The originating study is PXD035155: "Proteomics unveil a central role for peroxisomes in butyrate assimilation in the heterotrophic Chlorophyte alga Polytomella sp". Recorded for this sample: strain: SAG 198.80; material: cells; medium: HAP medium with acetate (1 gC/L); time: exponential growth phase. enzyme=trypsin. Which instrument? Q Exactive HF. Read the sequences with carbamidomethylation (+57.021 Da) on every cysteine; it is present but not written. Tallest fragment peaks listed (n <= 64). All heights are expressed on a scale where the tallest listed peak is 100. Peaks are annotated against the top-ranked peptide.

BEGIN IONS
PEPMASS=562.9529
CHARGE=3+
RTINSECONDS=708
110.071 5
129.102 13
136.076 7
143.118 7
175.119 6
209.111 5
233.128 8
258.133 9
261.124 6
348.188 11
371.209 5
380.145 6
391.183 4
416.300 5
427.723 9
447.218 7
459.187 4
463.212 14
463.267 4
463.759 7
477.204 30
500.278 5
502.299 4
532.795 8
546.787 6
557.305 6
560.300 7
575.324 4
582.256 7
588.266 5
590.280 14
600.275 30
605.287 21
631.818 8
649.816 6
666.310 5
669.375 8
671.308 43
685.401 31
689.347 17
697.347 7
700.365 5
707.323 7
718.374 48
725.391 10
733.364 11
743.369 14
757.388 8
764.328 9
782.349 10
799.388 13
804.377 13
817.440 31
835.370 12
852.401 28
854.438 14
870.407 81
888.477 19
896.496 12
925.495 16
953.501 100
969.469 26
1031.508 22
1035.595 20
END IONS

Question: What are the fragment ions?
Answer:
y4	348.188
y5 +N(deam)	463.212
y6 +H	600.275
y7 +A	671.308
y9 +AQ	870.407
y10 +V	969.469
y13++ +TDL	649.816
b5	605.287
b6 +L	718.374
b7 +V	817.440
b8 +A	888.477
y1-H2O	129.102
y6-H2O	582.256
y8-H2O++	391.183
b3-H2O	371.209
b5-NH3	588.266
b6-H2O	700.365
int PY-CO	233.128
int PY	261.124
int YTD	380.145
int PYTDL	590.280
int PYTDLV	689.347
H immonium	110.071
Y immonium	136.076

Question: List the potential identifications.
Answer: KPYTDLVAQAHN(deam)GSGK
Assignment confidence: firm

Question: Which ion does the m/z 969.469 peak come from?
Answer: The signal at m/z 969.469 corresponds to y10, namely the last 10 residues (VAQAHNGSGK), charge 1+.